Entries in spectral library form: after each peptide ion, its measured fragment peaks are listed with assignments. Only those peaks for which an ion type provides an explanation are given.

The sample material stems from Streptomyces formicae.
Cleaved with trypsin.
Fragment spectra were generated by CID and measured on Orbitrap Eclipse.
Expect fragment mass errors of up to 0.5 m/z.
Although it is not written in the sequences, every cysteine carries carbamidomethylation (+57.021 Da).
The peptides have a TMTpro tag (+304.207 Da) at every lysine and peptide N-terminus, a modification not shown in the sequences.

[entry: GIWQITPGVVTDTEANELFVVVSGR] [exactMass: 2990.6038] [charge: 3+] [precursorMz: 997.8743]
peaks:
319.09: 429 <y_3>, 418.23: 676 <y_4>, 517.32: 872 <y_5>, 518.30: 308 <y_5+i>, 616.33: 331 <y_6>,
763.45: 389 <y_7>, 789.45: 287 <b_4>, 876.55: 272 <y_8>, 902.57: 882 <b_5>, 903.51: 635 <b_5+i>,
1003.60: 1000 <b_6>, 1004.59: 769 <b_6+i>, 1005.54: 328 <y_9>, 1059.00: 346 <b_17^2>, 1115.57: 408 <b_18^2>,
1190.68: 300 <y_11>, 1238.63: 587 <b_20^2 or b_9-H2O>, 1288.19: 851 <b_21^2>, 1337.64: 606 <b_22^2>, 1355.76: 271 <b_10>
Certainty: very strong

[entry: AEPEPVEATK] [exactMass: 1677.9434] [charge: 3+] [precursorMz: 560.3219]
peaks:
415.17: 178 <b_5^2>, 451.32: 965 <y_1>, 452.28: 250 <y_1+i>, 464.25: 333 <b_6^2>, 475.27: 290 <y_6^2>,
505.34: 161 <b_2>, 528.72: 584 <b_7^2>, 552.38: 694 <y_2>, 553.32: 285 <y_2+i>, 554.49: 537 <p-H2O^3>,
615.31: 830 <b_9^2>, 623.42: 277 <y_3>, 731.40: 1000 <b_4>, 732.32: 594 <b_4+i>, 735.38: 168 <y_4-NH3>,
752.28: 114 <y_4>, 927.50: 183 <b_6>
Certainty: very strong

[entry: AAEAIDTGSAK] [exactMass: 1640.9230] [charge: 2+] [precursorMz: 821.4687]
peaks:
376.21: 198 <b_1>, 447.25: 164 <b_2>, 451.30: 329 <y_1>, 522.40: 149 <y_2>, 576.24: 367 <b_3>,
609.39: 134 <y_3>, 647.40: 391 <b_4>, 666.41: 269 <y_4>, 760.43: 529 <b_5>, 761.37: 114 <b_5+i>,
767.50: 980 <y_5>, 812.43: 625 <p-H2O^2>, 875.49: 1000 <b_6>, 882.48: 620 <y_6>, 976.45: 262 <b_7>,
995.56: 228 <y_7>, 1033.54: 123 <b_8>, 1066.60: 349 <y_8>, 1120.57: 193 <b_9>, 1173.59: 204 <b_10-H2O>,
1191.58: 242 <b_10>, 1195.70: 264 <y_9>, 1266.68: 535 <y_10>
Certainty: very strong

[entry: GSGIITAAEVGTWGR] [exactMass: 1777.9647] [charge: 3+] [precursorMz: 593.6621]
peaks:
232.12: 191 <y_2>, 418.17: 266 <y_3>, 443.74: 769 <b_7-H2O^2>, 452.79: 389 <b_7^2>, 488.25: 976 <b_8^2 or b_3-H2O>,
519.23: 382 <y_4>, 552.78: 1000 <b_9^2>, 558.28: 293 <y_5-H2O>, 576.30: 955 <y_5>, 577.26: 160 <y_5+i>,
602.35: 304 <b_10^2>, 619.34: 144 <b_4>, 630.82: 403 <b_11^2>, 675.32: 221 <y_6>, 681.35: 333 <b_12^2>,
732.53: 166 <b_5>, 765.46: 456 <b_13-H2O^2>, 804.36: 175 <y_7>, 875.39: 184 <y_8>, 904.56: 167 <b_7>
Certainty: very strong